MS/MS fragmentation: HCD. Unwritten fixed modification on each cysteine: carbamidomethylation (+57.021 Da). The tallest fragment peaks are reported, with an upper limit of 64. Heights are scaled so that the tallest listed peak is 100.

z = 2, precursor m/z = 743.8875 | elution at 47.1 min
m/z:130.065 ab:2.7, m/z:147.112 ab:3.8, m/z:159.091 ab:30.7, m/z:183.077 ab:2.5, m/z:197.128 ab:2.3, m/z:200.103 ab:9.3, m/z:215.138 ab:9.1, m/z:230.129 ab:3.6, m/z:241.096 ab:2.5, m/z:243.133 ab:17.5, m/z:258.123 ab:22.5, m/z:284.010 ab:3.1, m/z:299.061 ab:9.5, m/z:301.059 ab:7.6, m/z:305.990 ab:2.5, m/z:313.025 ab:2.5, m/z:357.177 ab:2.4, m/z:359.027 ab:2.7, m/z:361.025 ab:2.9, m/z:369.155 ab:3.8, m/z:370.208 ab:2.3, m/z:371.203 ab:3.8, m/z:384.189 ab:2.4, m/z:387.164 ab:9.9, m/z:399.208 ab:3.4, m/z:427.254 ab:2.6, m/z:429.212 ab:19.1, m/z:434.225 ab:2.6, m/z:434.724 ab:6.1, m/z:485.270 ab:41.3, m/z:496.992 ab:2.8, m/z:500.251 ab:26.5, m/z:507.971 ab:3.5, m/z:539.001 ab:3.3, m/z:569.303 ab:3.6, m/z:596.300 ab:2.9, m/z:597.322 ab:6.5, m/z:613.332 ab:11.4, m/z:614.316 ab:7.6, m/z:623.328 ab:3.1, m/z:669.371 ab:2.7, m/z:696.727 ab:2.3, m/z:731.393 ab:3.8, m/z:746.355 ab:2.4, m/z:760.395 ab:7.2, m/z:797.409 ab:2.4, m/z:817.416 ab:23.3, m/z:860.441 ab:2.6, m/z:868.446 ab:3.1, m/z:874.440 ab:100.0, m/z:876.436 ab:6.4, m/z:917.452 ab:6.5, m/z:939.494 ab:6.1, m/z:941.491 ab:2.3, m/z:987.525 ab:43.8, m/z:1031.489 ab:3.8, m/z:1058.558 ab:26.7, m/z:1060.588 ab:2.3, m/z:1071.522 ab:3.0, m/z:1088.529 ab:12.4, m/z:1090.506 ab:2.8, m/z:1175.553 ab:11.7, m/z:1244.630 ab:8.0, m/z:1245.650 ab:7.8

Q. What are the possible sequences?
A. IEWALGGFQPSGPK
Match confidence: secure, 99%

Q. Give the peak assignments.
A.
- 147.112: y1
- 159.091: W immonium
- 215.138: a2
- 230.129: int WA-28
- 243.133: b2
- 258.123: int WA
- 369.155: int EWA-18
- 370.208: y4-18
- 387.164: int EWA
- 429.212: b3
- 485.270: y5
- 500.251: b4
- 596.300: y6-17
- 613.332: b5
- 760.395: y7
- 817.416: y8
- 874.440: b8
- 987.525: y10
- 1058.558: y11
- 1244.630: y12